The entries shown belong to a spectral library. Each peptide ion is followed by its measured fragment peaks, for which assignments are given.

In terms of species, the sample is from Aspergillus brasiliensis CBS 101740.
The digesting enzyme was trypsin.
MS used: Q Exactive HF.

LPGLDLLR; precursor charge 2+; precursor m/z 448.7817
64.984: 97
70.066: 792 Imm-P
77.842: 103
82.545: 117
86.097: 555 Imm-L/I
91.058: 155
107.738: 164
115.580: 98
138.386: 125
138.516: 107
155.081: 284 int PG
175.119: 169 y1
183.149: 149 a2
204.061: 131
205.926: 105
235.434: 98
351.074: 95
360.029: 142
361.026: 241
362.023: 286
392.240: 999 y7²⁺
401.283: 170 y3
440.309: 115
516.317: 142 y4
629.392: 179 y5
684.684: 118
686.418: 681 y6
687.413: 141
783.460: 143 y7
922.362: 112
Certainty: very high, 99%

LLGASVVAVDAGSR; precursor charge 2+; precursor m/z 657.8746
101.071: 194
102.084: 170
105.357: 185
120.081: 715
125.826: 169
129.102: 408
136.075: 279
147.113: 191
175.119: 360 y1
199.180: 999 a2
227.176: 276 b2
284.139: 214
284.198: 277 b3
390.210: 510 y4
559.352: 187
675.341: 719 y7
774.412: 834 y8
805.801: 188
819.087: 169
873.480: 280 y9
960.513: 447 y10
1088.559: 783
Certainty: very high, 99%